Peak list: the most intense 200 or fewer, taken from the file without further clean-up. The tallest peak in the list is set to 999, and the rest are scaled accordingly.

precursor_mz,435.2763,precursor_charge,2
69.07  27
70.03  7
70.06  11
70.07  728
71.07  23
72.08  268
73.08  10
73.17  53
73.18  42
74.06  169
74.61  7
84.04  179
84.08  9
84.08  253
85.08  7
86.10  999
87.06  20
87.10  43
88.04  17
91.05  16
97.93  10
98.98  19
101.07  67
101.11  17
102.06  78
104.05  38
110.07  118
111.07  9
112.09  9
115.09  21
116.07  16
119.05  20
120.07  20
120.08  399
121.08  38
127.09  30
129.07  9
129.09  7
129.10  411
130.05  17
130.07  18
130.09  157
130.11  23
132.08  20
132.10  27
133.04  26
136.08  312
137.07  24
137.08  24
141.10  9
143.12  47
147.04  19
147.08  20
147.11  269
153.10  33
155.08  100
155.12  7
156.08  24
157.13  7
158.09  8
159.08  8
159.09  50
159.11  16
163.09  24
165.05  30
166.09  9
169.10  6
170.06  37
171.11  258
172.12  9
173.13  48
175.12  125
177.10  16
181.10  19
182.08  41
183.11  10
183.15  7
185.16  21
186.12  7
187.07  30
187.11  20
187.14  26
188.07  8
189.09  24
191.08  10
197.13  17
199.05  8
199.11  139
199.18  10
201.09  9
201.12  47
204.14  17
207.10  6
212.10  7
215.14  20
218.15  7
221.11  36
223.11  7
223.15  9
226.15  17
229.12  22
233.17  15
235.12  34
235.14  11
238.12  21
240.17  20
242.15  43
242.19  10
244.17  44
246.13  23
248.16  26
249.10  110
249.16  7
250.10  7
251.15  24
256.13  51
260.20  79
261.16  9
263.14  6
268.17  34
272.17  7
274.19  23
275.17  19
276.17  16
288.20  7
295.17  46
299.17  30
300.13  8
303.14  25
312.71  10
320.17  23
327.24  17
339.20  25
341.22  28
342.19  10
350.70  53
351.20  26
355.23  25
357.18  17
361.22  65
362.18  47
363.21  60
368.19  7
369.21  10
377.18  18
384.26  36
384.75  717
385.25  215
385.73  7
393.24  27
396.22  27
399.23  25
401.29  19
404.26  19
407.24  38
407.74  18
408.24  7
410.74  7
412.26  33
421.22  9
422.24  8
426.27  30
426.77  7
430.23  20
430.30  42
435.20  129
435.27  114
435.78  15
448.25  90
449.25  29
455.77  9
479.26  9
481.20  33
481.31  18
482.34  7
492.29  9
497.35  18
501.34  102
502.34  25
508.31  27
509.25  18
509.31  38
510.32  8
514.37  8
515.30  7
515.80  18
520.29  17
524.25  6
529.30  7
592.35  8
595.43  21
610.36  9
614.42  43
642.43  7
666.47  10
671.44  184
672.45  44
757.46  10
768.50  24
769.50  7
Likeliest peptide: TPGIAGIIK
Confidence in the match: 99%
Mods: none | Monoisotopic mass: 868.5382 Da | Precursor error: -0.2 ppm | Bonds covered: 7 of 8 | From protein: Thymocyte nuclear protein 1 (NEMVEDRAFT_v1g183084, A7RXH3) | Position in protein: 96-104 | Residues whose order the peaks leave open: G6-I7
Fragment matches:
* 70.07 = imm(P)
* 71.07 = imm(P) isotope
* 74.06 = a1
* 84.08 = imm(K-NH3)
* 85.08 = imm(K-NH3) isotope
* 86.10 = imm(L/I)
* 87.10 = imm(L/I) isotope
* 101.07 = internal-AG-CO
* 101.11 = imm(K)
* 127.09 = internal-PG-CO
* 129.07 = internal-AG
* 129.10 = y1-H2O
* 130.09 = y1-NH3
* 147.11 = y1
* 155.08 = internal-PG
* 171.11 = a2
* 172.12 = a2 isotope
* 181.10 = b2-H2O
* 199.11 = b2
* 238.12 = b3-H2O
* 242.15 = internal-GIA
* 242.19 = y2-H2O
* 256.13 = b3
* 260.20 = y2
* 268.17 = internal-PGI
* 299.17 = internal-GIAG
* 339.20 = internal-PGIA
* 341.22 = a4
* 355.23 = internal-IAGI
* 369.21 = b4
* 384.75 = y8(2+)
* 385.25 = y8(2+) isotope
* 396.22 = internal-PGIAG
* 422.24 = b5-H2O
* 426.27 = prec-H2O(2+)
* 426.77 = prec-H2O(2+) isotope
* 430.30 = y4
* 479.26 = b6-H2O
* 501.34 = y5
* 502.34 = y5 isotope
* 509.31 = internal-PGIAGI
* 510.32 = internal-PGIAGI isotope
* 592.35 = b7-H2O
* 610.36 = b7
* 614.42 = y6
* 671.44 = y7
* 672.45 = y7 isotope
* 768.50 = y8
* 769.50 = y8 isotope

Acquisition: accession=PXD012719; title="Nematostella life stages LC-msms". Sample source (organism): Nematostella vectensis. Digest: trypsin. Fragment spectra were generated by HCD and measured on Q Exactive.